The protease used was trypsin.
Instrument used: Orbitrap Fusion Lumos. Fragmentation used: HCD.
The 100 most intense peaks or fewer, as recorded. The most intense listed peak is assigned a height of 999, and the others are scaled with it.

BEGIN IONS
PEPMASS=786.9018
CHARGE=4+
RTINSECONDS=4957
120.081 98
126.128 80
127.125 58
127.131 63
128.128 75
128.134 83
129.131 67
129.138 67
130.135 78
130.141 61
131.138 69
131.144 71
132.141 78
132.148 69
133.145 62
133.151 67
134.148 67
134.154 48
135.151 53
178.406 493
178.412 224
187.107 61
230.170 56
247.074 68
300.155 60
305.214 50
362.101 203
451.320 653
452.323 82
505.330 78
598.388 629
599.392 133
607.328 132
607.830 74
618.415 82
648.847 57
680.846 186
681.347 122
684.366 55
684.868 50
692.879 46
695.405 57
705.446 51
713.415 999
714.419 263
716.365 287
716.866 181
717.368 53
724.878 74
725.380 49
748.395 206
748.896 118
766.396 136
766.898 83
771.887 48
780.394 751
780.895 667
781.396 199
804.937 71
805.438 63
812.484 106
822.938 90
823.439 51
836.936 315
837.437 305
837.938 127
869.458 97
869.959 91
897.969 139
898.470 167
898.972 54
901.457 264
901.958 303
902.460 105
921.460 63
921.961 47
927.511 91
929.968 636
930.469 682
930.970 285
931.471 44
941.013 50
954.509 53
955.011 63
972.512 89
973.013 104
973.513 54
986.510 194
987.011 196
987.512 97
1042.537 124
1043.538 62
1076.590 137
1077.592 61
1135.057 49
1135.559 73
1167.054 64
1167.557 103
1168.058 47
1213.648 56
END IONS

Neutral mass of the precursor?
Applying (m/z − 1.00728) × 4 yields 3143.578 Da.

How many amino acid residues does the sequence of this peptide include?
Length: 23 residues.

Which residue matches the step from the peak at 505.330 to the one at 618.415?
That is a gap of 113.085, so it matches leucine or isoleucine (L/I) (residue mass 113.084).

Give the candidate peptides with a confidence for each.
[TMTpro]-TVLSANADHM[Oxidation]AQIEGLMDDVDFK[TMTpro]
Probability: 99%

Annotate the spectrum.
451.32 is y1, 598.39 is y2, 713.42 is y3, 812.48 is y4, 927.51 is y5, 1042.54 is y6, 505.33 is b2, 618.42 is b3, 705.45 is b4, 1076.59 is b8, 1213.65 is b9, 607.33 is b9++, 680.85 is b10++, 716.37 is b11++, 780.39 is b12++, 836.94 is b13++, 901.46 is b14++, 929.97 is b15++, 986.51 is b16++, 1167.05 is b19++, 695.41 is y3-H2O, 771.89 is b12-NH3++, 921.46 is b15-NH3++, 247.07 is internal MD, 300.16 is internal IEG, 362.10 is internal MDD, 120.08 is immonium F, 305.21 is tag ion, 126.13 is reporter, 127.13 is reporter, 127.13 is reporter, 128.13 is reporter, 128.13 is reporter, 129.13 is reporter, 129.14 is reporter, 130.14 is reporter, 130.14 is reporter, 131.14 is reporter, 131.14 is reporter, 132.14 is reporter, 132.15 is reporter, 133.15 is reporter, 133.15 is reporter, 134.15 is reporter, 134.15 is reporter, 135.15 is reporter, 452.32 is y1 iso1, 599.39 is y2 iso1, 607.83 is b9++ iso1, 681.35 is b10++ iso1, 714.42 is y3 iso1, 716.87 is b11++ iso1, 717.37 is b11++ iso2, 780.90 is b12++ iso1, 781.40 is b12++ iso2, 837.44 is b13++ iso1, 837.94 is b13++ iso2, 901.96 is b14++ iso1, 902.46 is b14++ iso2, 921.96 is b15-NH3++ iso1, 930.47 is b15++ iso1, 930.97 is b15++ iso2, 931.47 is b15++ iso3, 987.01 is b16++ iso1, 987.51 is b16++ iso2, 1043.54 is y6 iso1, 1077.59 is b8 iso1, 1167.56 is b19++ iso1, 1168.06 is b19++ iso2

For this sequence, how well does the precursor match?
The calculated value is m/z 786.9014, and the resulting error is +0.5 ppm.